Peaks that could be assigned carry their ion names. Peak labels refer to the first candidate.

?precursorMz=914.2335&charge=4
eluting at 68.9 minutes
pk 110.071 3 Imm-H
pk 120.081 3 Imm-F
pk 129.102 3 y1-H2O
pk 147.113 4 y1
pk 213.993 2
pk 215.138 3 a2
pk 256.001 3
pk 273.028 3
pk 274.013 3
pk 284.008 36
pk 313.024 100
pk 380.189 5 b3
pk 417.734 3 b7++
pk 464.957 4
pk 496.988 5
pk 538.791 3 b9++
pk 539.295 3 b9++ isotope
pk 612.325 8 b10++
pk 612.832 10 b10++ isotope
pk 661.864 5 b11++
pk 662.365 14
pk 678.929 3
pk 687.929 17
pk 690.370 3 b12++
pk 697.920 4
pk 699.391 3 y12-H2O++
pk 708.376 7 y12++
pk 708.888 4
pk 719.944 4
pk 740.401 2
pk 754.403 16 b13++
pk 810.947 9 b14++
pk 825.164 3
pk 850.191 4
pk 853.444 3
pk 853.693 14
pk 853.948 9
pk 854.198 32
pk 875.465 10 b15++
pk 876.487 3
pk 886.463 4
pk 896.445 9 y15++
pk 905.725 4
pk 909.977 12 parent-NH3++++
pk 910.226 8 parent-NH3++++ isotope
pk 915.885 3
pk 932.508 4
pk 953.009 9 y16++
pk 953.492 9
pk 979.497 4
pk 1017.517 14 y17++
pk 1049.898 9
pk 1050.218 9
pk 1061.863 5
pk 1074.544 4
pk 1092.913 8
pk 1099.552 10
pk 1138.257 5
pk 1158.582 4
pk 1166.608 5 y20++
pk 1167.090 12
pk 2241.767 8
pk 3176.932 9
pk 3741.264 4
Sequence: LEHQGIRIEFVGQIELFNDKSNTHEFVNLVK - strong
Modified residues: none; Calculated monoisotopic mass: 3652.9002 Da; Mass error: +1.3 ppm; Matched intensity: 28%; Bonds covered: 12 of 30; Protein's organism: Homo sapiens; Measured neutral mass: 3652.905 Da; Residues the ladder does not order: L1-H3, Q4-R7, I8-E9, F17-D19, K20-V30

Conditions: Sample species: Homo sapiens. Proteolysis was carried out with trypsin. Fragmentation used: HCD.